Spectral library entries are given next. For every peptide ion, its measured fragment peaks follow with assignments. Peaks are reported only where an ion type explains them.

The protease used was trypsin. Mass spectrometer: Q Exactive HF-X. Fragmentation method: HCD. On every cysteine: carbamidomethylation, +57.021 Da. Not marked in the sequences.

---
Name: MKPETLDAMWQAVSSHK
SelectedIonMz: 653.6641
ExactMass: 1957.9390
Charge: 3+
mz: [101.073,104.055,110.073,129.104,147.115,159.093,260.146,284.175,458.240,557.313,628.350,739.383,756.410,850.420,942.489,1017.491]
RelativeIntensity: [38,16,10,100,12,40,13,17,19,13,28,12,16,21,16,11]
ann: ["imm(Q)","imm(M)","imm(H)","y1-H2O+","y1+","imm(W)","b2+","y2+","y4+","y5+","y6+","y7-NH3+","y7+","y15++","y8+","b9+"]
ID confidence: 99%